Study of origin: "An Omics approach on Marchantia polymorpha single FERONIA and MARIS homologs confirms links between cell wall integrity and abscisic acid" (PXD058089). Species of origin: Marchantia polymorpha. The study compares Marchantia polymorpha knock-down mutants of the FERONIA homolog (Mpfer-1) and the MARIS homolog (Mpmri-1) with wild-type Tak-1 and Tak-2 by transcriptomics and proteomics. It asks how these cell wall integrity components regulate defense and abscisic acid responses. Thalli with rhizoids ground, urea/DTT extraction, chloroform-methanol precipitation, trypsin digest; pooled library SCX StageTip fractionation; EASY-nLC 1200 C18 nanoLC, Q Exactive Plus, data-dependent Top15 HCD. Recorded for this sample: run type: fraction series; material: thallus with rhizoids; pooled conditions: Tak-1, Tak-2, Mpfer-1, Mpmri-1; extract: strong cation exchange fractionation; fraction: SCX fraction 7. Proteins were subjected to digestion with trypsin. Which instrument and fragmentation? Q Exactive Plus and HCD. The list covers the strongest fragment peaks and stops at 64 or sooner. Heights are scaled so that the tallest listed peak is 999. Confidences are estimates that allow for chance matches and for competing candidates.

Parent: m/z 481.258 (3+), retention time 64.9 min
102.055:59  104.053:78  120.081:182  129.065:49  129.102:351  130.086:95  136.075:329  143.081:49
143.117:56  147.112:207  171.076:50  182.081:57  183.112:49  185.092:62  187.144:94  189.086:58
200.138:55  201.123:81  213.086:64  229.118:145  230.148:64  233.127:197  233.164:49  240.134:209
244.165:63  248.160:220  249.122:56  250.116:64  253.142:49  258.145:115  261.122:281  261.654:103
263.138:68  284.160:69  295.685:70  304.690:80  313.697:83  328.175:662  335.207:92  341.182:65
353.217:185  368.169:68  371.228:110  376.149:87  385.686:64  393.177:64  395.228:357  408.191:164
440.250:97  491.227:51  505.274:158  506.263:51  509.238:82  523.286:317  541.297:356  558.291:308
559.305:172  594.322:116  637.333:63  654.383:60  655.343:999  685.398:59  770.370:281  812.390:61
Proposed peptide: EKLSTIDPYFTK [99%]
Modified residues: none
Chemical formula: C67H104N14O21
Theoretical neutral mass: 1440.7500 Da
Share of listed intensity explained: 76%
Bond coverage: 9 of 11
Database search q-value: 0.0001
From protein: UDP-arabinopyranose mutase (AXG93_3217s1280, A0A176VXV8)
Residues: 321-332
Organism: Marchantia polymorpha
Fragment assignments: 147.112: y1; 248.160: y2; 395.228: y3; 558.291: y4; 655.343: y5; 328.175: y5++; 770.370: y6; 385.686: y6++; 258.145: b2; 371.228: b3; 559.305: b5; 129.102: y1-H2O; 130.086: y1-NH3; 637.333: y5-H2O; 240.134: b2-H2O; 353.217: b3-H2O; 440.250: b4-H2O; 541.297: b5-H2O; 654.383: b6-H2O; 102.055: a1; 230.148: a2; 171.076: ST-H2O internal; 183.112: LS-H2O internal; 185.092: DP-CO internal; 189.086: ST internal; 201.123: LS internal; 213.086: DP internal; 229.118: ID internal; 233.127: PY-CO internal; 249.122: FT internal; 261.122: PY internal; 376.149: DPY internal; 408.191: PYF internal; 509.238: PYFT internal; 120.081: F immonium; 136.075: Y immonium